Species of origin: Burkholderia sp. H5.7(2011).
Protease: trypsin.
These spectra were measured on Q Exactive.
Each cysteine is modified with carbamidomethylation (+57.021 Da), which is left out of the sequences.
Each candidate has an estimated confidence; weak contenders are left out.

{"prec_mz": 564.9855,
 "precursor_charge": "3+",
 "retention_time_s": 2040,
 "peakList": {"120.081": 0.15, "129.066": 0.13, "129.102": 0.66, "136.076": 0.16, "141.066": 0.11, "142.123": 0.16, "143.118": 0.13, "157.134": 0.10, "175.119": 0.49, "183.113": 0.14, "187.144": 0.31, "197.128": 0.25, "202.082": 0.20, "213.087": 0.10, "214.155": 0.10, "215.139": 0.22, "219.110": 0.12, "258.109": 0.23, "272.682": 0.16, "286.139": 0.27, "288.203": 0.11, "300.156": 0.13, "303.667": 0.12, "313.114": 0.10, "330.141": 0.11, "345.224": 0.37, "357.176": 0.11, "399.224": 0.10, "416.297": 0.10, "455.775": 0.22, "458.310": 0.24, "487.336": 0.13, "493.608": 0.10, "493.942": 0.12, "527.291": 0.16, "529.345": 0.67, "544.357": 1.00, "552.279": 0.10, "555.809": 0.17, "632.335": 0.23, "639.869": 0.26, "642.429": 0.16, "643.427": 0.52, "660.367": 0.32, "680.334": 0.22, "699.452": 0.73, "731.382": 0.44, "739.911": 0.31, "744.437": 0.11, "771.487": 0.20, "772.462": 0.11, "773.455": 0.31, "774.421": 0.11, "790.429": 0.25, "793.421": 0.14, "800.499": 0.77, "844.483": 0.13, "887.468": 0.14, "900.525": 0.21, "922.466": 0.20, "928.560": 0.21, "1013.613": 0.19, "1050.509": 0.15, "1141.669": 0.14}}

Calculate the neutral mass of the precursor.
The m/z less the proton mass (1.00728), all multiplied by 3, is 1691.935 Da.

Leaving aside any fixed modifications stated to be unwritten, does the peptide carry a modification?
No.

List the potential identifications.
LTAEHQIEQVGAKLR (99%)

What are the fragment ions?
- 175.119: y1 +R
- 288.203: y2 +L
- 416.297: y3 +K
- 487.336: y4 +A
- 544.357: y5 +G
- 272.682: y5^2+
- 643.427: y6 +V
- 771.487: y7 +Q
- 900.525: y8 +E
- 1013.613: y9 +I
- 1141.669: y10 +Q
- 639.869: y11^2+ +H
- 739.911: y13^2+ +AE
- 493.608: y13^3+
- 790.429: y14^2+ +T
- 527.291: y14^3+
- 215.139: b2 +LT
- 552.279: b5 +AEH
- 680.334: b6 +Q
- 793.421: b7 +I
- 922.466: b8 +E
- 197.128: b2-H2O
- 187.144: a2
- 129.066: internal-GA
- 258.109: internal-EQ
- 357.176: internal-EQV
- 493.942: y13^3+ M+1
Likely also present: SNQTGIAIGLR (2+), giving b2 202.082, b3 330.141, y3 345.224, y4 458.310, y5 529.345, y6 642.429, y7 699.452, y8 800.499, y9 928.560